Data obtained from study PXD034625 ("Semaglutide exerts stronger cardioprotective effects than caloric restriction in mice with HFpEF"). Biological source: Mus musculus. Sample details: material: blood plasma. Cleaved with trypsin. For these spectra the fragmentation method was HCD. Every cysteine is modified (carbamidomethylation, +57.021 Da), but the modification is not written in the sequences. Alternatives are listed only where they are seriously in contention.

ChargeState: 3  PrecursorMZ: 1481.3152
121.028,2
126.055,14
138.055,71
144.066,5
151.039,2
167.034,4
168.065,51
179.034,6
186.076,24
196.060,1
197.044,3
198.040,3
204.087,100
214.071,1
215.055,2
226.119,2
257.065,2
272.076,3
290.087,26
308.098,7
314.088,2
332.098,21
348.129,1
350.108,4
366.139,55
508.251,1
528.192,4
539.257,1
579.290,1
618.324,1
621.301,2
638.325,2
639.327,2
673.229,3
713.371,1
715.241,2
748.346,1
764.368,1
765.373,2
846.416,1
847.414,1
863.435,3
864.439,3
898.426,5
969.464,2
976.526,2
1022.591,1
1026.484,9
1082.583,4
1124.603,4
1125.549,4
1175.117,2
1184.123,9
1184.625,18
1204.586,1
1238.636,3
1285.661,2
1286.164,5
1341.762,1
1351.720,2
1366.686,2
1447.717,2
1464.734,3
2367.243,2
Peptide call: VN[Glycan:HexNAc5Hex4NeuGc2]GTLTQVLLVGAPTHDDVSK
Confidence in the match: 90%
Modifications: an N-glycan of composition HexNAc5Hex4NeuGc2 on N2; Calculated mass: 4440.9424 Da; Precursor mass error: -4.2 ppm; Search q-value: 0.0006; Source protein: Phosphatidylinositol-glycan-specific phospholipase D (Gpld1, O70362); Protein positions: 654-674
Peak labels: 138.055 (HexNAc fragment oxonium), 144.066 (HexNAc fragment oxonium), 168.065 (HexNAc-2H2O oxonium), 186.076 (HexNAc-H2O oxonium), 204.087 (HexNAc oxonium), 226.119 (internal GAP), 290.087 (NeuGc-H2O oxonium), 308.098 (NeuGc oxonium), 366.139 (HexHexNAc oxonium), 528.192 (Hex2HexNAc oxonium), 898.426 (y_8), 969.464 (y_9), 1022.591 (b_10-NH3), 1026.484 (y_10), 1082.583 (Y0²⁺), 1125.549 (y_11), 1184.123 (Y1²⁺), 1184.625 (Y1²⁺ iso1), 1238.636 (y_12), 1285.661 (Y2²⁺), 1286.164 (Y2²⁺ iso1), 1351.720 (y_13), 1366.686 (Y3²⁺), 1447.717 (Y4²⁺), 2367.243 (Y1)